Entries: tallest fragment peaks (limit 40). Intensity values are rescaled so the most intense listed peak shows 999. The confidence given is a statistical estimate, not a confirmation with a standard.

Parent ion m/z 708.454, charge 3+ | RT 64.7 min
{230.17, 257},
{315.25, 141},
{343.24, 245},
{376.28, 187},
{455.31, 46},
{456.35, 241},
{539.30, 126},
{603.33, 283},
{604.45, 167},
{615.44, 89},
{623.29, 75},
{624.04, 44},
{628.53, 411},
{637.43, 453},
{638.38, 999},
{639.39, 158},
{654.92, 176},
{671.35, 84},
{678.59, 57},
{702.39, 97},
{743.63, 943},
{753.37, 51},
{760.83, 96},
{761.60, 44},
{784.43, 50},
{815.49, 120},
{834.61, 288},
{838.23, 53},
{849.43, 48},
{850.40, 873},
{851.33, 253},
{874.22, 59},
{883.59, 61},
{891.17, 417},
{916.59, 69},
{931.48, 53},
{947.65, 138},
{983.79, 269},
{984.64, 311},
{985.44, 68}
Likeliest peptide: [+229.1629]-ILFVITK[+229.1629]PDVYK[+229.1629] (prob. 0.99)
Elemental formula: C95[13C]12H174N17[15N]3O23
Calculated mass: 2122.3374 Da
Matched intensity: 77%
Bonds covered: 11 of 11
Observed mass: 2122.340 Da
Residues the ladder does not order: none
Fragment assignments: y1 = 376.28 | y2 = 539.30 | y3 = 638.38 | y4 = 753.37 | y5 = 850.40 | y7^2 = 654.92 | y9^2 = 760.83 | y10^2 = 834.61 | y11^2 = 891.17 | b1 = 343.24 | b2 = 456.35 | b3 = 603.33 | b4 = 702.39 | b5 = 815.49 | b6 = 916.59 | b7^2 = 637.43 | b9^2 = 743.63 | b7-H2O^2 = 628.53 | a1 = 315.25 | y3+i = 639.39 | y5+i = 851.33

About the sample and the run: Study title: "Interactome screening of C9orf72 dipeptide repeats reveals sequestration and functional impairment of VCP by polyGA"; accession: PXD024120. The sample was sourced from Homo sapiens. Digested with trypsin. The fragmentation method was CID, and the measurements were made on Orbitrap Fusion Lumos. Fragments were measured at unit resolution, so match them within 0.5 m/z.